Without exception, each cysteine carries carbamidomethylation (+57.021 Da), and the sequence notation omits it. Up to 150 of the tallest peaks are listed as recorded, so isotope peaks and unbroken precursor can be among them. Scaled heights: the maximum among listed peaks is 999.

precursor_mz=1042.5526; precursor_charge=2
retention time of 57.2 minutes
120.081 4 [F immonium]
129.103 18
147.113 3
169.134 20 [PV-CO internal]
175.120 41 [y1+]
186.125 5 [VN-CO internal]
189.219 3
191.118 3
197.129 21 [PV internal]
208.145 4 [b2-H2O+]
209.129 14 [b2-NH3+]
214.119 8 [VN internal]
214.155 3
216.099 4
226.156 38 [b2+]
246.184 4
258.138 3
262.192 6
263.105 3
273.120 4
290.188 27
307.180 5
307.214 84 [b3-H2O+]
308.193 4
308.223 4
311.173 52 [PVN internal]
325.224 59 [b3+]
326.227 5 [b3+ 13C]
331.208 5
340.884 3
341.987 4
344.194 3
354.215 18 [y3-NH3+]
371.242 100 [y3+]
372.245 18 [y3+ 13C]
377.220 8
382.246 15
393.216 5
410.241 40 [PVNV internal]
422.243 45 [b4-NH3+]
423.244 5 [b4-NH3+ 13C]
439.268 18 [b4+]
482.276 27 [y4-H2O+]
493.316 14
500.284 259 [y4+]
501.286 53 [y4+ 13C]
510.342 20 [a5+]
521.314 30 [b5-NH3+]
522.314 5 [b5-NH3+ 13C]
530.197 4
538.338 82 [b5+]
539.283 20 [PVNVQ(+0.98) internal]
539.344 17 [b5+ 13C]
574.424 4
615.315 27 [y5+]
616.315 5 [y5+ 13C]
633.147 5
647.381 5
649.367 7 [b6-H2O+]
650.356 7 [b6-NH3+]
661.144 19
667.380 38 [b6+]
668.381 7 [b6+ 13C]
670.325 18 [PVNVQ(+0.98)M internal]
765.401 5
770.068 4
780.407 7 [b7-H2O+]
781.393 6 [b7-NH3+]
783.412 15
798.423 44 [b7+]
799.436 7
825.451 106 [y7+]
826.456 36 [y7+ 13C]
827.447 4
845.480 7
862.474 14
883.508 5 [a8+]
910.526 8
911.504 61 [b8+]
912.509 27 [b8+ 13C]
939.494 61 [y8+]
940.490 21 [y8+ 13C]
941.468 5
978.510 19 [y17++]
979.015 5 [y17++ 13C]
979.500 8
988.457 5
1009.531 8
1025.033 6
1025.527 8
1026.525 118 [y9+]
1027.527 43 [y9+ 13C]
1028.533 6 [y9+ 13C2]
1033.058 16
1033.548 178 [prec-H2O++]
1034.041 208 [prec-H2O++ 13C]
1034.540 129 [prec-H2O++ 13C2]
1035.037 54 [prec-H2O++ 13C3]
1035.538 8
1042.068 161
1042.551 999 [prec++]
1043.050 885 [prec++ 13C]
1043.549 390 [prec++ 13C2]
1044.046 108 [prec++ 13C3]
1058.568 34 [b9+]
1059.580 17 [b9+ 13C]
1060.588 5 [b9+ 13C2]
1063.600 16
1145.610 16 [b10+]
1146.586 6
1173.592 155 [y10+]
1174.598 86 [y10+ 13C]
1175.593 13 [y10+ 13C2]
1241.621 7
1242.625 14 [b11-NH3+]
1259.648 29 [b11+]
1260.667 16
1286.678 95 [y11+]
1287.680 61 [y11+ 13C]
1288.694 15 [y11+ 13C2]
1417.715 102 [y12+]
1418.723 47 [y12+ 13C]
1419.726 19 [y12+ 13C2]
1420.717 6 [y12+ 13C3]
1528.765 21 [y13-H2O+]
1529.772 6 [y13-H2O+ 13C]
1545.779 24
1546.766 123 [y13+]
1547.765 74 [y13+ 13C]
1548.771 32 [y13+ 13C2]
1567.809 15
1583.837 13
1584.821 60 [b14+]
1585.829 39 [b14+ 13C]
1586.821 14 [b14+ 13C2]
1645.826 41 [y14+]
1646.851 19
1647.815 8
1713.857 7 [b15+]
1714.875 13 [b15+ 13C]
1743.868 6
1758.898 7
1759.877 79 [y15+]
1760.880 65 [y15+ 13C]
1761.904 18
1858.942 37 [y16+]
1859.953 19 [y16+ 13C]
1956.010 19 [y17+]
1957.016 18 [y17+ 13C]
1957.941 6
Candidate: KPVNVQ(+0.98)MLFSNPLDEPVR (very strong)
Calculated mass: 2083.0772 Da | Share of listed intensity explained: 91% | Bonds covered: 15 of 17 | Precursor neutral mass: 2083.091 Da

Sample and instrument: Sample origin: Homo sapiens. Digestion enzyme: trypsin. Method used for fragmentation: HCD.